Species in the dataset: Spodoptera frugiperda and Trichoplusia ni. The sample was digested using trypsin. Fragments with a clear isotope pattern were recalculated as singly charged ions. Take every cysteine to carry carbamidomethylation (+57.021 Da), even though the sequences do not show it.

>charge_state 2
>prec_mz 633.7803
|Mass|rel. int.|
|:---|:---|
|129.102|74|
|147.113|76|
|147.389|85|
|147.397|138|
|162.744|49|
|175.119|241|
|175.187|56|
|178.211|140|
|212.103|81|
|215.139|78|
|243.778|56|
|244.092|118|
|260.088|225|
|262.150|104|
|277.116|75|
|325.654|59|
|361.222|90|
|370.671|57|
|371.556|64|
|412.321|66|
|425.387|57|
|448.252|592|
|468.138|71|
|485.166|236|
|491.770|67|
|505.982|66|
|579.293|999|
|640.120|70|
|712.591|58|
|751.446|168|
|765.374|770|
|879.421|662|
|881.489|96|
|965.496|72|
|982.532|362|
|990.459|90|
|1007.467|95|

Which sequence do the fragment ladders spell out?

Neutral precursor mass: 1265.546 Da, from m/z 633.7803 at charge 2+.

The y ladder begins at 19.018 (water plus a proton) and is read from the C-terminus:
y1 175.119: +156.101 = R
y2 262.150: +87.031 = S
y3 361.222: +99.072 = V
y4 448.252: +87.030 = S
y5 579.293: +131.041 = M
y6 765.374: +186.081 = W
y7 879.421: +114.047 = N
y8 1007.467: +128.046 = Q
End of the y ladder to MH+: 259.09 = a mass that would fit C(+57.02) + V, or M + Q

Sequence with mass gaps: <259.09>QNWMSVSR.

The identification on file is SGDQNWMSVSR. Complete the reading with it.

The gap of 259.09 is SGD, calculated 259.080.
The peptide's calculated mass is 1265.546 Da.

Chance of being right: 99%
Interpreted peaks: {"y1+": 175.119, "int(DQ)": 244.092, "b3+": 260.088, "y2+": 262.150, "y3+": 361.222, "y4+": 448.252, "b5-NH3+": 485.166, "y5+": 579.293, "y6+": 765.374, "y7+": 879.421, "y8-NH3+": 990.459, "y8+": 1007.467}